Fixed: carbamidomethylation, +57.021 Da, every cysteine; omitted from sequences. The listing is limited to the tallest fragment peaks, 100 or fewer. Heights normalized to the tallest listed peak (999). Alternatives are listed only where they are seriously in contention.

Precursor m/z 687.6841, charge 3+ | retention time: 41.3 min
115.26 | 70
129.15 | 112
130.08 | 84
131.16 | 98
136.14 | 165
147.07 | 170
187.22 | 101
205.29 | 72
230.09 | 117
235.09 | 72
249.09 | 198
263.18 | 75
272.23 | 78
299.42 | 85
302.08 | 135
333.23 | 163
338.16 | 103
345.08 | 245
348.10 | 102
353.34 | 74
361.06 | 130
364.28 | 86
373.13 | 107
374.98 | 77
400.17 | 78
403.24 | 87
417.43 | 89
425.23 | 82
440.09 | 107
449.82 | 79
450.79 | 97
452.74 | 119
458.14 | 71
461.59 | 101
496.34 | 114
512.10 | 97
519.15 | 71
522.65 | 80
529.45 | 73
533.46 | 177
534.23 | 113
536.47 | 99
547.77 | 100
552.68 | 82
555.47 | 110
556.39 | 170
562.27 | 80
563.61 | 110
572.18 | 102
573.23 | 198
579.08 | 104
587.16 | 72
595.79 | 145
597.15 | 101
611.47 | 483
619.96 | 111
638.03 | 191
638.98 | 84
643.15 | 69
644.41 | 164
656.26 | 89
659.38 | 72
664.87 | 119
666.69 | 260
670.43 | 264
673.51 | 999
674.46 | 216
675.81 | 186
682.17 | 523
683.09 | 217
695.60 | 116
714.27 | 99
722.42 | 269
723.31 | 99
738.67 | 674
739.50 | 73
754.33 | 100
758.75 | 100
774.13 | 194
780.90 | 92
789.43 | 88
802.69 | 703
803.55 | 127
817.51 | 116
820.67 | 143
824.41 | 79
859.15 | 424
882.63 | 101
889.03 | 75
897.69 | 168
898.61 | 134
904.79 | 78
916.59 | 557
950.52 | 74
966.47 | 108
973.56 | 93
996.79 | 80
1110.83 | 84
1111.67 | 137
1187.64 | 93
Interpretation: (carb)-SVDLKTGQPVRDPEYGTR 0.80
Ions assigned: b1 = 131.16; Y immonium = 136.14; b2 = 230.09; y3 = 333.23; b3 = 345.08; b4 = 458.14; y4 = 496.34; y16 3+ = 611.47; b12 2+ or b6-NH3 = 670.43; y6 = 722.42; y6 isotope = 723.31; y13 2+ = 738.67; y14 2+ = 802.69; y15 2+ = 859.15; y16 2+ = 916.59

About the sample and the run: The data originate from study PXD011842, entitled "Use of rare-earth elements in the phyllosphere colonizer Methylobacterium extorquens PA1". organism=Methylorubrum extorquens PA1. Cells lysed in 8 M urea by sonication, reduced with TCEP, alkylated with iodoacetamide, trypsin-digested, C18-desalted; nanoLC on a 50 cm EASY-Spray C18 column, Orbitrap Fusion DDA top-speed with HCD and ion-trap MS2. Conditions of this sample: strain: PA1; material: bacterial cells. Enzyme: trypsin. Setup: Orbitrap Fusion, HCD. Fragment tolerance: 0.5 m/z.